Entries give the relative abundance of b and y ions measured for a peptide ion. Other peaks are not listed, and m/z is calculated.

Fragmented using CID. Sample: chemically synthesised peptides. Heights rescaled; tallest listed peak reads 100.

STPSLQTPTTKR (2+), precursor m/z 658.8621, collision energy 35
189.087 1 b2+
286.140 1 b3+
303.214 1 y2+
373.172 1 b4+
404.262 1 y3+
416.238 1 y7++
472.780 3 y8++
486.256 1 b5+
505.309 1 y4+
564.822 100 y10++
602.362 12 y5+
614.314 2 b6+
615.346 3 y11++
703.410 13 y6+
715.362 1 b7+
831.468 15 y7+
913.463 1 b9+
944.552 4 y8+
1014.510 1 b10+
1031.584 2 y9+
1128.637 6 y10+
1142.605 1 b11+

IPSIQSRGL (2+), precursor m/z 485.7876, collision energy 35
189.123 1 y2+
211.144 4 b2+
280.661 3 y5++
298.176 3 b3+
337.203 1 y6++
345.224 1 y3+
380.719 1 y7++
391.730 1 b7++
411.260 4 b4+
420.240 6 b8++
429.246 100 y8++
432.257 5 y4+
539.319 1 b5+
560.315 15 y5+
626.351 1 b6+
673.399 3 y6+
760.431 13 y7+
782.452 1 b7+
839.473 1 b8+
857.484 5 y8+

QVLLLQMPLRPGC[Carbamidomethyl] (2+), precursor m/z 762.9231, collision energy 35
228.134 2 b2+
236.070 1 y2+
333.123 25 y3+
341.218 4 b3+
350.184 1 y6++
415.704 1 y7++
454.302 10 b4+
479.733 1 y8++
489.224 11 y4+
536.276 1 y9++
567.386 12 b5+
592.818 3 y10++
602.308 3 y5+
645.392 2 b11++
649.360 32 y11++
695.445 13 b6+
699.361 66 y6+
826.486 26 b7+
830.401 28 y7+
923.538 1 b8+
958.460 28 y8+
1036.622 6 b9+
1071.544 14 y9+
1184.628 5 y10+
1192.724 38 b10+
1297.712 100 y11+
1346.798 1 b12+
1396.780 1 y12+

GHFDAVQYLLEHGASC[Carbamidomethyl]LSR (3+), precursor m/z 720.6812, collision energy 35
229.095 2 b4++
262.151 2 y2+
264.614 1 b5++
268.136 1 y4++
311.652 2 y5++
314.148 2 b6++
342.156 7 b3+
347.171 1 y6++
375.235 1 y3+
378.177 7 b7++
444.211 6 y8++
457.183 5 b4+
459.709 2 b8++
508.733 3 y9++
516.251 3 b9++
528.220 4 b5+
535.266 3 y4+
565.275 4 y10++
572.793 4 b10++
621.817 8 y11++
622.298 6 y5+
627.289 9 b6+
637.314 5 b11++
693.335 15 y6+
703.348 29 y12++
705.844 15 b12++
750.356 16 y7+
755.347 3 b7+
767.378 7 y13++
769.873 3 b14++
813.389 4 b15++
816.912 14 y14++
852.430 12 y15++
887.415 11 y8+
893.404 1 b16++
909.944 24 y16++
918.410 5 b8+
949.946 24 b17++
983.478 100 y17++
993.462 3 b18++
1016.458 24 y9+
1031.495 8 b9+
1052.007 2 y18++
1129.542 4 y10+
1144.579 2 b10+
1242.626 1 y11+
1273.621 2 b11+
1405.689 1 y12+

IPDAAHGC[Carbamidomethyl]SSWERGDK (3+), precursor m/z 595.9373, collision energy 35
211.144 2 b2+
238.135 1 y4++
262.140 1 y2+
302.656 1 y5++
303.156 1 b6++
319.161 1 y3+
326.171 2 b3+
397.208 2 b4+
411.682 1 b8++
439.212 2 y7++
455.198 1 b9++
468.245 2 b5+
475.262 5 y4+
482.728 3 y8++
498.714 2 b10++
562.743 4 y9++
591.254 1 y10++
591.753 1 b11++
604.305 5 y5+
605.304 2 b6+
656.275 1 b12++
659.783 17 y11++
662.326 2 b7+
695.302 11 y12++
730.820 21 y13++
734.325 1 b13++
788.334 67 y14++
790.384 2 y6+
820.350 13 b15++
822.356 1 b8+
836.860 100 y15++
877.416 2 y7+
909.388 1 b9+
964.448 4 y8+
996.420 1 b10+
1124.479 1 y9+
1181.500 1 y10+
1182.500 1 b11+
1311.542 1 b12+
1318.559 1 y11+

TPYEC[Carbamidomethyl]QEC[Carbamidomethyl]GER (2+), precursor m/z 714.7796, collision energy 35
199.108 1 b2+
304.162 2 y2+
325.632 1 y5++
361.183 17 y3+
362.171 16 b3+
469.676 11 y7++
491.214 18 b4+
521.214 37 y4+
534.198 2 y8++
615.729 52 y9++
650.256 36 y5+
651.244 12 b5+
664.256 100 y10++
778.315 35 y6+
779.303 11 b6+
908.345 11 b7+
938.345 98 y7+
1067.388 64 y8+
1068.376 19 b8+
1125.398 2 b9+
1230.451 42 y9+
1254.440 7 b10+
1327.504 1 y10+